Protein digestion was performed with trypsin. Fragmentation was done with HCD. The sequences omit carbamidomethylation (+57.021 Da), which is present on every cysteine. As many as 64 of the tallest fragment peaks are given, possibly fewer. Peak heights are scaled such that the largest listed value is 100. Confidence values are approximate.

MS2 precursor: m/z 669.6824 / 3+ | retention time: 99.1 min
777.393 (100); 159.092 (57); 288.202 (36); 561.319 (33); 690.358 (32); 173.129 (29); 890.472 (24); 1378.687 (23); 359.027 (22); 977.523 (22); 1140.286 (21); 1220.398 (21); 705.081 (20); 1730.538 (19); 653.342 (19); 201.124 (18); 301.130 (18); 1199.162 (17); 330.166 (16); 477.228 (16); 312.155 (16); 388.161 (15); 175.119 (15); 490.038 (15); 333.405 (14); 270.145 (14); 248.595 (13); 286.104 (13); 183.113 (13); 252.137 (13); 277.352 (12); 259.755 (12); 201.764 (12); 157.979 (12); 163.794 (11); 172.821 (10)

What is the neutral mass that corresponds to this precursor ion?
Using (m/z − 1.00728) × 3, the mass is 2006.025 Da.

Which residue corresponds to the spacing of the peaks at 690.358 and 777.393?
The separation is 87.035, consistent with serine (S) at residue mass 87.032.

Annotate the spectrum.
159.092,imm. W
173.129,a(2)
175.119,y(1)
183.113,b(2)-H2O
201.124,b(2)
270.145,b(3)-H2O
288.202,y(2)
301.130,internal WN
312.155,internal SLE-H2O
330.166,internal SLE
388.161,internal WNS
561.319,y(4)
690.358,y(5)
777.393,y(6)
890.472,y(7)
977.523,y(8)

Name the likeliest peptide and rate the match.
LSSLESLWNSLSECLLR (very high)